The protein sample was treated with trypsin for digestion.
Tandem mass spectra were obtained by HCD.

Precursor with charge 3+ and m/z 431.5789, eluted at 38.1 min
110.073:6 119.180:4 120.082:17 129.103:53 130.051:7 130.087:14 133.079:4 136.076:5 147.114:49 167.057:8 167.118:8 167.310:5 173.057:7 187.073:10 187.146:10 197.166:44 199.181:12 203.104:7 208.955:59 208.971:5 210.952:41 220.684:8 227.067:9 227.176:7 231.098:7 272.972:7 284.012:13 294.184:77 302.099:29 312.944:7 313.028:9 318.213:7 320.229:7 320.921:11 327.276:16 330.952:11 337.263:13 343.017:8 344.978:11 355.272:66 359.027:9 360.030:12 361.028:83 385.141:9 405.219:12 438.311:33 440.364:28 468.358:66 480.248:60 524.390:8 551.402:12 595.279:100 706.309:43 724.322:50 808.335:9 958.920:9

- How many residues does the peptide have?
  The peptide is 11 residues long.

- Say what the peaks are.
  595.279 (y5), 294.184 (y2), 355.272 (b3), 468.358 (b4), 480.248 (y4), 129.103 (y1-H2O), 724.322 (y6), 147.114 (y1), 706.309 (y6-H2O), 302.099 (internal EDG), 440.364 (a4), 120.082 (imm F), 327.276 (a3), 130.087 (y1-NH3), 337.263 (b3-H2O), 405.219 (y3-H2O), 199.181 (internal II-CO), 551.402 (b5-H2O), 187.073 (internal GE), 808.335 (y7-NH3), 227.176 (internal II), 173.057 (internal DG), 203.104 (internal TE-CO), 231.098 (internal TE)

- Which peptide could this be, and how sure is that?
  {"KIIITEDGEFK": "99%"}

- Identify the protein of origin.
  DNA-directed RNA polymerase II subunit RPB1 (POLR2A, P24928), residues 1319 to 1329.

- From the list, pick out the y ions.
  y1, y2, y4, y5 and y6.

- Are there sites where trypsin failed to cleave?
  Total missed: 1 (after K1).